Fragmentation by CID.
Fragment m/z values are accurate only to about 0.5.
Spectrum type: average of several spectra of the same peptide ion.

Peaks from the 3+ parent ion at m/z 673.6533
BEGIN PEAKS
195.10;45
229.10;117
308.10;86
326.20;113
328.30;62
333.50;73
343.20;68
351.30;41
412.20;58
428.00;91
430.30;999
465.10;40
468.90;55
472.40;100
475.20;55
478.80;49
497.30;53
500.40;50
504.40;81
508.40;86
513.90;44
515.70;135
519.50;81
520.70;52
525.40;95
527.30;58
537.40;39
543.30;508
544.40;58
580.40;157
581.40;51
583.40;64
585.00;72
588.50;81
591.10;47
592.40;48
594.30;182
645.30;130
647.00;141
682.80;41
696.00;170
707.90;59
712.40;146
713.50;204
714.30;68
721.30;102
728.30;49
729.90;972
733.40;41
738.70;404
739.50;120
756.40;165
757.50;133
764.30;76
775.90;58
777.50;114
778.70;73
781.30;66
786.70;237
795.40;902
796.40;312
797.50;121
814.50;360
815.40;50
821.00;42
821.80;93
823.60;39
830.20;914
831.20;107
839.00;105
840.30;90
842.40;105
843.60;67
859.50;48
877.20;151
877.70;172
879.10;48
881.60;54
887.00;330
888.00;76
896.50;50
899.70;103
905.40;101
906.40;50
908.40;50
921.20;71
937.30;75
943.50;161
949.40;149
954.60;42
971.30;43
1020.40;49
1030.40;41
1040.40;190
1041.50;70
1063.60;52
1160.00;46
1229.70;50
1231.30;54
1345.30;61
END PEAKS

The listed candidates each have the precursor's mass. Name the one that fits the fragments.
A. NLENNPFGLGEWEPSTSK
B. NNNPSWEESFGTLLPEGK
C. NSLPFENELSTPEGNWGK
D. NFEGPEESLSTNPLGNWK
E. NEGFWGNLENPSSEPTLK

Option B.

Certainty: secure
Identified fragments: 430.30 y4, 543.30 y5, 757.50 y7, 814.50 y8, 839.00 y15²⁺, 229.10 b2, 343.20 b3, 527.30 b5, 842.40 b7, 738.70 b13²⁺, 795.40 b14²⁺, 472.40 y9-H2O²⁺, 580.40 y11-H2O²⁺, 830.20 y15-H2O²⁺, 887.00 y16-H2O²⁺, 326.20 b3-NH3, 594.30 b10-H2O²⁺, 729.90 b13-H2O²⁺, 899.70 b16-H2O²⁺, 544.40 y5 isotope, 815.40 y8 isotope, 843.60 b7 isotope